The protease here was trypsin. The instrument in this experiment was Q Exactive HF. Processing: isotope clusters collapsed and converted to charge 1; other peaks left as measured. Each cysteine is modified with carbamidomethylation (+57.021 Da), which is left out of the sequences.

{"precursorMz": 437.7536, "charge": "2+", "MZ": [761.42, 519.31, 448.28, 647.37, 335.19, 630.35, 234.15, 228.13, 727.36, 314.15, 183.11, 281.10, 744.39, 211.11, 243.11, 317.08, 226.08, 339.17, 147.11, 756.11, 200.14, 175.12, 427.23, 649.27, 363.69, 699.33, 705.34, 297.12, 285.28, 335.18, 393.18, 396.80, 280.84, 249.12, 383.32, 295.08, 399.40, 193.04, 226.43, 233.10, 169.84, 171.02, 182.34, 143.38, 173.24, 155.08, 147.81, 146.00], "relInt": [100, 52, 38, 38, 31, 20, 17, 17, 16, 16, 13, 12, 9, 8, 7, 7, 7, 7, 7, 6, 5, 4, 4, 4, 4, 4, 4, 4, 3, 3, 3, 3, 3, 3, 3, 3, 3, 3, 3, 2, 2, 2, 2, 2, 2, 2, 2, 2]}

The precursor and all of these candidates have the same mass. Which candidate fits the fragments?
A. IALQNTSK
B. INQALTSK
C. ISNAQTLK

B (INQALTSK). Number of matched b and y ions: 4 for A, 9 for B and 2 for C.

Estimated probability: 99%
Ions assigned: y1 = 147.11, a2 = 200.14, b2-17 = 211.11, b2 = 228.13, y2 = 234.15, int. NQ = 243.11, int. NQA = 314.15, y3 = 335.19, b3-17 = 339.17, b4 = 427.23, y4 = 448.28, y5 = 519.31, y6-17 = 630.35, y6 = 647.37, y7-17 = 744.39, y7 = 761.42